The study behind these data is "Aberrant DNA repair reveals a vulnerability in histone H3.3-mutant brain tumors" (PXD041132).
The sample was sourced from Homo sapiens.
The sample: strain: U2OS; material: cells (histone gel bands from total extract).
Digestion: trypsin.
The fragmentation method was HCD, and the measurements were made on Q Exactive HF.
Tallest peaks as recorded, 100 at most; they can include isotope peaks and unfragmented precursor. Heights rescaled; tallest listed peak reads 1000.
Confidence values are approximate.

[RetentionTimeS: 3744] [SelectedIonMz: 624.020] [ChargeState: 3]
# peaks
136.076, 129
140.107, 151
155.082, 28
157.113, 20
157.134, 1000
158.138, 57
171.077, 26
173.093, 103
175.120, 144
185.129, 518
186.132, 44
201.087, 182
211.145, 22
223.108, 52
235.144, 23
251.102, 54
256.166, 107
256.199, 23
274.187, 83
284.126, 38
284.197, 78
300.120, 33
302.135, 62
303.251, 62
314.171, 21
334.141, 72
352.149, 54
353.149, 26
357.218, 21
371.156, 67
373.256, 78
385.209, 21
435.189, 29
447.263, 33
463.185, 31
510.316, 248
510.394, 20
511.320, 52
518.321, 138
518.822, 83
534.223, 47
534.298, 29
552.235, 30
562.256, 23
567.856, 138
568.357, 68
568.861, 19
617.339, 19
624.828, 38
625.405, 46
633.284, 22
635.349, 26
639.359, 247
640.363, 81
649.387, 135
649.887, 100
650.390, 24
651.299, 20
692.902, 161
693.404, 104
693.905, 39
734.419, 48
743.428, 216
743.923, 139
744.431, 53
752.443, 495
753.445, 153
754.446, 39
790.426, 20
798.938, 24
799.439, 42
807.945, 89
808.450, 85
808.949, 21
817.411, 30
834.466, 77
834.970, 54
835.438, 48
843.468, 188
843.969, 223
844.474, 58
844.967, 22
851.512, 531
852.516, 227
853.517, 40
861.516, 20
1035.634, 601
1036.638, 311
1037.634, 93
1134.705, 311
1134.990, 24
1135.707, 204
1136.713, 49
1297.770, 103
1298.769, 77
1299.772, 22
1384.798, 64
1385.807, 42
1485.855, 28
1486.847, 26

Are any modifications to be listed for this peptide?
Yes, modified as follows: propionylation on K9.

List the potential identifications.
* ALAETSYVK[+56.0262]VLEHVVR (prob. 0.90)

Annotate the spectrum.
136.076  imm(Y)
157.134  a2
158.138  a2 13C
173.093  int AE-CO
175.120  y1
185.129  b2
186.132  b2 13C
201.087  int AE
223.108  int SY-CO
251.102  int SY
256.166  b3
274.187  y2
284.126  int AET-H2O
284.197  int VK[+56.0262]
302.135  int AET
314.171  int LAE
334.141  int TSY-H2O
352.149  int TSY
373.256  y3
385.209  b4
447.263  int YVK[+56.0262]
510.316  y4
511.320  y4 13C
518.321  y8^2
518.822  y8^2 13C
567.856  y9^2
568.357  y9^2 13C
568.861  y9^2 13C2
639.359  y5
640.363  y5 13C
649.387  y10^2
649.887  y10^2 13C
650.390  y10^2 13C2
692.902  y11^2
693.404  y11^2 13C
693.905  y11^2 13C2
743.428  y12^2
743.923  y12^2 13C
744.431  y12^2 13C2
752.443  y6
753.445  y6 13C
754.446  y6 13C2
790.426  b14-NH3^2
798.938  b14^2
799.439  y13-NH3^2
807.945  y13^2
808.450  y13^2 13C
808.949  y13^2 13C2
817.411  b8-H2O
834.466  y14-H2O^2
834.970  y14-H2O^2 13C
843.468  y14^2
843.969  y14^2 13C
844.474  y14^2 13C2
851.512  y7
852.516  y7 13C
853.517  y7 13C2
1035.634  y8
1036.638  y8 13C
1037.634  y8 13C2
1134.705  y9
1135.707  y9 13C
1136.713  y9 13C2
1297.770  y10
1298.769  y10 13C
1299.772  y10 13C2
1384.798  y11
1385.807  y11 13C
1485.855  y12
1486.847  y12 13C

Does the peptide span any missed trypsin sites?
None were missed.

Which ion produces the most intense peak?
The peak at m/z 157.134 is the ion a2, which here means the first 2 residues (AL), charge 1+, minus CO.